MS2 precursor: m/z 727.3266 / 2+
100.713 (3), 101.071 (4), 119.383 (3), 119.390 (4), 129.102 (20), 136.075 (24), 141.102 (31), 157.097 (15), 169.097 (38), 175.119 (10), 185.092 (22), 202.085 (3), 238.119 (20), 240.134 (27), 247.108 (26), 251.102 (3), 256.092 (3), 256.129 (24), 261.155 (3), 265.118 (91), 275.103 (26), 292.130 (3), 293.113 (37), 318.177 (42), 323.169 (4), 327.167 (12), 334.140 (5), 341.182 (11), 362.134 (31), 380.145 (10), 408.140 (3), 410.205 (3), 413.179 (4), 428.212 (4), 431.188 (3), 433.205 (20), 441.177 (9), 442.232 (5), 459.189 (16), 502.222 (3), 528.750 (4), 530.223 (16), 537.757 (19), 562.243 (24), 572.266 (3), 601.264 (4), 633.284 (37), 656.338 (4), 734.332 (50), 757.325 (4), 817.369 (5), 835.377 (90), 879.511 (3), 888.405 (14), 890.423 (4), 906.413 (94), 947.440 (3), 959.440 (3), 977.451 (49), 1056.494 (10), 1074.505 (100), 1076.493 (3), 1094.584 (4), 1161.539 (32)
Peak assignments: 129.10 [y1-H2O] | 136.08 [imm(Y)] | 141.10 [internal PA-CO] | 157.10 [internal SP-CO] | 169.10 [internal PA] | 185.09 [internal SP] | 238.12 [internal SPA-H2O] | 240.13 [internal PAA] | 251.10 [internal YS] | 256.13 [internal SPA] | 261.16 [y3] | 265.12 [a2] | 275.10 [b2-H2O] | 293.11 [b2] | 318.18 [y4] | 327.17 [internal SPAA] | 341.18 [internal PAAT] | 362.13 [b3-H2O] | 380.15 [b3] | 433.21 [y5] | 442.23 [internal PAATT] | 459.19 [b4-H2O] | 528.75 [y12-H2O++] | 530.22 [b5-H2O] | 537.76 [y12++] | 562.24 [y6] | 572.27 [y13-H2O++] | 601.26 [b6-H2O] | 633.28 [y7] | 734.33 [y8] | 817.37 [y9-H2O] | 835.38 [y9] | 888.41 [y10-H2O] | 906.41 [y10] | 959.44 [y11-H2O] | 977.45 [y11] | 1056.49 [y12-H2O] | 1074.51 [y12] | 1161.54 [y13]
Sequences that fit:
1) EYSPAATTAEN[Deamidated]GGGK (prob. 0.99)
Mods: deamidation on N11; Molecular formula: C60H92N16O26; Monoisotopic mass: 1452.6369 Da; Share of listed intensity explained: 90%; Bonds covered: 11 of 14; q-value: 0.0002; Protein's organism: Mus musculus; Precursor neutral mass: 1452.639 Da; Order not fixed by the main ion series: E1-Y2, G13-K15

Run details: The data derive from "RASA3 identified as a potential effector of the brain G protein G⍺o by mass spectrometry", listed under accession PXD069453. The specimen is from Mus musculus. Sample details: material: whole brain lysate immunoprecipitate; treatment: anti-Gαo IP, GDP; dose: 100 µM nucleotide; extract: gel plug in-gel tryptic digest. Digestion enzyme: trypsin. The instrument was Q Exactive Plus, and the fragmentation method was HCD.